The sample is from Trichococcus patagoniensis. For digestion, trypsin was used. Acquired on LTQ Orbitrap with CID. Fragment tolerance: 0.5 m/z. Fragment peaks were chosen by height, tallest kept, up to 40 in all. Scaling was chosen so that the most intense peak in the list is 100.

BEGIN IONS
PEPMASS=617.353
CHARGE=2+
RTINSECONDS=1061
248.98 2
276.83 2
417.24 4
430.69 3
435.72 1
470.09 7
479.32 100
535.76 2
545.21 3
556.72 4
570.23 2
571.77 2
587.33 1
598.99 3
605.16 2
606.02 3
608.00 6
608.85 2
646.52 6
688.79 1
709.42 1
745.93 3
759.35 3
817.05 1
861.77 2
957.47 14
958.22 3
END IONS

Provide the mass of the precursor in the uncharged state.
1232.691 Da, obtained as 2 × (m/z − 1.00728).

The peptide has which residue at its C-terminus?
R (arginine).

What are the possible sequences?
YIPTITKGNAR
ID confidence: 0.99

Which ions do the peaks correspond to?
mz,ion
479.32,y9++
957.47,y9
417.24,y4
430.69,y8++
759.35,y7
545.21,y5
535.76,y10++
570.23,b5-H2O

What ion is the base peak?
What appears at m/z 479.32 is y9++, namely the last 9 residues (PTITKGNAR), charge 2+.

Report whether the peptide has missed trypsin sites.
1 skipped, after K7.